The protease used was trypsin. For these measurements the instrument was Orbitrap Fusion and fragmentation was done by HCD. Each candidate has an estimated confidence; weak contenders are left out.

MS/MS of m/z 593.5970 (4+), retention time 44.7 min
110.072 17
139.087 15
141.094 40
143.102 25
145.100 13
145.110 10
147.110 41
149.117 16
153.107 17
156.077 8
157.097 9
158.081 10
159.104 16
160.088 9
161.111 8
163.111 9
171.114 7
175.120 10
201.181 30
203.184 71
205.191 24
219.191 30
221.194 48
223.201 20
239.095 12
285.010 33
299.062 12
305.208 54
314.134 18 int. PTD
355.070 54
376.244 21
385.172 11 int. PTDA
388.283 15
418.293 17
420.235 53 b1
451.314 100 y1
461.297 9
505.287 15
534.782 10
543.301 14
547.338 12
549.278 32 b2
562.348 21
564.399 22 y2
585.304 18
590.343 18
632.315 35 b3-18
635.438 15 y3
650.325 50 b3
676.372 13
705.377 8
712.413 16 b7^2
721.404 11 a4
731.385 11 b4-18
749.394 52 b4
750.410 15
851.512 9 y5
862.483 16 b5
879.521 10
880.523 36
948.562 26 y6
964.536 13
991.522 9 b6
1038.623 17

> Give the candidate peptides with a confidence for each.
(itraq8)-N(deam)ETVIEK(itraq8)PTDALK(itraq8)
Conf.: very strong, 99%

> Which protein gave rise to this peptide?
Titin (A0A480SN35), residues 10210 to 10222; the same sequence is also encoded elsewhere (other genes: 19).

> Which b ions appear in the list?
b1, b2, b3, b4, b5, b6 and b7.